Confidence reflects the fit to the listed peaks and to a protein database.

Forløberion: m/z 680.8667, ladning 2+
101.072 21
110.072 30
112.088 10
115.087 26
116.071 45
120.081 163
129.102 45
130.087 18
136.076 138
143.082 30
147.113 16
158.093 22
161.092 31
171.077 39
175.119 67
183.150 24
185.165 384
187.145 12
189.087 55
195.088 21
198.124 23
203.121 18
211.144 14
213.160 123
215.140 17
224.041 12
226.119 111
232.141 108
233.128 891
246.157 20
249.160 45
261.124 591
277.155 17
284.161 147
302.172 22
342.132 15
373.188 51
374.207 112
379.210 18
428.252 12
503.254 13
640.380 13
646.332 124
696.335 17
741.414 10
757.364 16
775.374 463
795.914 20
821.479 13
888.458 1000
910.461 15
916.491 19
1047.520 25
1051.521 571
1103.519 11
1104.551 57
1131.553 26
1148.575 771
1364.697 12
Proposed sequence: VLPYLEN[-17.0265]GIGFR (confidence 0.70)
Neutral mass: 1359.719 Da
Peak labels:
175.119  y1
379.210  y3
646.332  y6
775.374  y7
888.458  y8
1051.521  y9
1148.575  y10
213.160  b2
158.093  y1-NH3
757.364  y7-H2O
1131.553  y10-NH3
185.165  a2
183.150  LP-CO internal
211.144  LP internal
233.128  PY-CO internal
249.160  YL-CO internal
261.124  PY internal
277.155  YL internal
374.207  LPY internal
503.254  PYLE internal
112.088  Imm-R-NH3
120.081  Imm-F
136.076  Imm-Y

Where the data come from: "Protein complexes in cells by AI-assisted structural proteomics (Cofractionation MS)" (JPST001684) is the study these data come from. The sample comes from Bacillus subtilis subsp. subtilis str. 168. The sample: strain: 168. The enzyme used for digestion was trypsin. Mass spectrometer used: Q Exactive.